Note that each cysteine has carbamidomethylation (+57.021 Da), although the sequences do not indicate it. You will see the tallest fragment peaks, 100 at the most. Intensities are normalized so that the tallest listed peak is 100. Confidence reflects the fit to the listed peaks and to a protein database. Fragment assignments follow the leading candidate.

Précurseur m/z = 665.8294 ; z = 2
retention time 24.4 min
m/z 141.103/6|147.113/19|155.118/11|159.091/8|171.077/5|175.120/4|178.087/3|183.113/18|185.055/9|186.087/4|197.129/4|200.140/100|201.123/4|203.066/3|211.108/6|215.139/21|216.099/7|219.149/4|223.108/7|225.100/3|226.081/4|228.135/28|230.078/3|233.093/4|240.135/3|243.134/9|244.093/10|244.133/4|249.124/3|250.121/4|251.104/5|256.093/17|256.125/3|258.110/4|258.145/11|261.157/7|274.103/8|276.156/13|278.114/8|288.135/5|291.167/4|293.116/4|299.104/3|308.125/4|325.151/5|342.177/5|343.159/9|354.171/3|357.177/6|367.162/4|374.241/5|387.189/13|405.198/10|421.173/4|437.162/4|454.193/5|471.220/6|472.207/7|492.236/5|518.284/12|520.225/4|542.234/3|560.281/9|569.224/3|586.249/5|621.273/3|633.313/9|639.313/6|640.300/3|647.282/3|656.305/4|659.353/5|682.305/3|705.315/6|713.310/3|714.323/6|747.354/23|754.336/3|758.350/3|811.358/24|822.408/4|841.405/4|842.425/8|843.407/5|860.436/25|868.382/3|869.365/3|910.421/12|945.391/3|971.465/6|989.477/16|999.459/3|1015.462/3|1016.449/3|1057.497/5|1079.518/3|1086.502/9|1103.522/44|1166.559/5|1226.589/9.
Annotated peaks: a2 at 200.14; y9 at 1103.52; b2 at 228.14; y7 at 860.44; y6 at 747.35; internal-EL-CO at 215.14; y1 at 147.11; y8 at 989.48; y3-H2O at 387.19; y2 at 276.16; y4 at 518.28; y2-H2O at 258.15; internal-NE at 244.09; y3 at 405.20; internal-EL at 243.13; y9-NH3 at 1086.50; y5 at 633.31; y7-H2O at 842.43; internal-ELND at 472.21; internal-NE-CO at 216.10; b4 at 471.22; b2-NH3 at 211.11; internal-LNE at 357.18; y8-H2O at 971.47; b3 at 342.18; y7-NH3 at 843.41; b4-NH3 at 454.19; b3-NH3 at 325.15; internal-NE-H2O at 226.08; internal-ND at 230.08
Possible identities:
1) NLNELNDIEEK (99%)
Modifications: none | Elemental formula: C55H91N15O23 | Intensity explained: 55% | Backbone bonds with an ion: 9 of 10 | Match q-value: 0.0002 | Precursor neutral mass: 1329.644 Da
Likely also present: DSAFVGDFNSGSK/2 at m/z 665.80, with b2 at 203.07; b3 at 274.10; y3 at 291.17; b4 at 421.17; y6 at 639.31; y7 at 754.34; y8 at 811.36; y10 at 1057.50

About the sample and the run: The sample: organism: Plasmodium falciparum; strain: NF54; extract: streptavidin pull-down of biotinylated proteins; method: nanoLC-MS/MS Orbitrap Exploris 480 DDA positive mode. The digestion used trypsin. Fragmentation = HCD.